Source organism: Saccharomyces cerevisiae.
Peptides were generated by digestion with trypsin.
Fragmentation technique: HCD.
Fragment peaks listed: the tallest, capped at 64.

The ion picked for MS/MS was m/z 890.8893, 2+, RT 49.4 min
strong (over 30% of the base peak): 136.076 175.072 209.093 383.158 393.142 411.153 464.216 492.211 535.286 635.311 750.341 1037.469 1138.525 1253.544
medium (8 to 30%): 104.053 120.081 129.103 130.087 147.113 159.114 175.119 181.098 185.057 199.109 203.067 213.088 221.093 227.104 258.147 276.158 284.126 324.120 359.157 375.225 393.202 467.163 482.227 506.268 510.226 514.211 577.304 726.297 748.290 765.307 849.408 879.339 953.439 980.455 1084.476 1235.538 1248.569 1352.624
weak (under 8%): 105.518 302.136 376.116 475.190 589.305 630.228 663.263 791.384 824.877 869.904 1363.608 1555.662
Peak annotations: 147.113 (y1); 276.158 (y2); 375.225 (y3); 506.268 (y4); 635.311 (y5); 750.341 (y6); 849.408 (y7); 980.455 (y8); 1037.469 (y9); 1138.525 (y10); 1253.544 (y11); 1352.624 (y12); 227.104 (b2); 129.103 (y1-H2O); 130.087 (y1-NH3); 258.147 (y2-H2O); 1235.538 (y11-H2O); 209.093 (b2-H2O); 324.120 (b3-H2O); 411.153 (b4-H2O); 510.226 (b5-H2O); 726.297 (b7-H2O); 199.109 (a2); 175.072 (int DS-CO); 185.057 (int DS-H2O); 203.067 (int DS); 213.088 (int PD); 284.126 (int DSV-H2O); 302.136 (int DSV); 475.190 (int MVDE); 104.053 (immonium M)
Best hit: EPDSVDTGMVDEMVEK
Conf.: 99%
Calculated monoisotopic mass: 1779.7543 Da
Bonds covered: 13 of 15
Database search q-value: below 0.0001
From protein: Protein AFG1 (AFG1, P32317)
Residues: 450-465
Taxon: Saccharomyces cerevisiae
Measured neutral mass: 1779.764 Da